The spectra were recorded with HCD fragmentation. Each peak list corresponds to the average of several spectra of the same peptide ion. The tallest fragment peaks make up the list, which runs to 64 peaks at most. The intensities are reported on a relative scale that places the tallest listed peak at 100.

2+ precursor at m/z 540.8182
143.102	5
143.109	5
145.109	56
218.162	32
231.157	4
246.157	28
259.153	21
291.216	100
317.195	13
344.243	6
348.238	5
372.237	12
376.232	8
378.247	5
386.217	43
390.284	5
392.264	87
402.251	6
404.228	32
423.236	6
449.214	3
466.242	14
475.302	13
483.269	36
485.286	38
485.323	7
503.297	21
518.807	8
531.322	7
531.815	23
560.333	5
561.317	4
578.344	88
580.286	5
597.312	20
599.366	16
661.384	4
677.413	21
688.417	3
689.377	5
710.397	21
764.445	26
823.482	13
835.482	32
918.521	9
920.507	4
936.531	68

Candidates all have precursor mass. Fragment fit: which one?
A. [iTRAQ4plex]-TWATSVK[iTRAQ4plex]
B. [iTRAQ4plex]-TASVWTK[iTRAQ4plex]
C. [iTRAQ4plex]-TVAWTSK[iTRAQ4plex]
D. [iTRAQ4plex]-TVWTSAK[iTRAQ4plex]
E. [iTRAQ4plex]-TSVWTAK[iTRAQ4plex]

Chosen: B ([iTRAQ4plex]-TASVWTK[iTRAQ4plex]). How many b and y ions does each candidate match? 5 for A, 11 for B, 4 for C, 4 for D and 3 for E.

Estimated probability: 99%
Identified fragments:
145.109 cleaved tag
218.162 a1
246.157 b1
291.216 y1
317.195 b2
376.232 a3
386.217 b3-18
392.264 y2
404.228 b3
475.302 a4
485.286 b4-18
503.297 b4
531.815 prec-18(2+)
560.333 y3-18
561.317 y3-17
578.344 y3
661.384 a5
677.413 y4
689.377 b5
764.445 y5
835.482 y6